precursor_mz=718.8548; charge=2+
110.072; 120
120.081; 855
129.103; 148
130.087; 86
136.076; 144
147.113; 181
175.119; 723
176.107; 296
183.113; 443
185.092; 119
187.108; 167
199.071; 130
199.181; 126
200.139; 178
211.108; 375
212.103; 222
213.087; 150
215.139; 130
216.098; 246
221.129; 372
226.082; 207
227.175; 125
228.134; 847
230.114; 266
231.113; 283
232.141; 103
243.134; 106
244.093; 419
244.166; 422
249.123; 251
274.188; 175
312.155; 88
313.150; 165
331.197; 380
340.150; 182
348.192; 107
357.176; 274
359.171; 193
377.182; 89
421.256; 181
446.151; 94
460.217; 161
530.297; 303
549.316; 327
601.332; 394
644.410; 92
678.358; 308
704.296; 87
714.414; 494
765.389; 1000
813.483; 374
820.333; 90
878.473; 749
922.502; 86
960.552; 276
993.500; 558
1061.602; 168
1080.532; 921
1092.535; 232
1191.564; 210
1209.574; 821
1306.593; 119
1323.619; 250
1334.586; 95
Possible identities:
1) INESDLSEQFVR	confident, 99%
Calculated mass: 1435.6943 Da
Backbone bonds with an ion: 11 of 11
Measured neutral mass: 1435.695 Da
Marked peaks: 175.12: y1 +R, 274.19: y2 +V, 421.26: y3 +F, 549.32: y4 +Q, 678.36: y5 +E, 765.39: y6 +S, 878.47: y7 +L, 993.50: y8 +D, 1080.53: y9 +S, 1209.57: y10 +E, 1323.62: y11 +N, 228.13: b2 +IN, 357.18: b3 +E, 1191.56: y10-H2O, 1306.59: y11-NH3, 211.11: b2-NH3, 340.15: b3-NH3, 200.14: a2, 216.10: internal NE-CO, 226.08: internal NE-H2O, 244.09: internal NE, 446.15: internal NESD, 120.08: immonium F

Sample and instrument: Species listed for the study: Spodoptera frugiperda and Trichoplusia ni. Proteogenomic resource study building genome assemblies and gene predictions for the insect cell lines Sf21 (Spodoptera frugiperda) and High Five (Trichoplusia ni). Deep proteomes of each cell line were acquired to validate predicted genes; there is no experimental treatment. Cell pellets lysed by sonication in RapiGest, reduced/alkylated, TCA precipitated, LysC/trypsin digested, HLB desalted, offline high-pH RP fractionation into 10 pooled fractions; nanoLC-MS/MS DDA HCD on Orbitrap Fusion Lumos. The peptides result from digestion with trypsin. Multiply charged fragments may be listed at their singly charged m/z, since the data were charge-deconvoluted.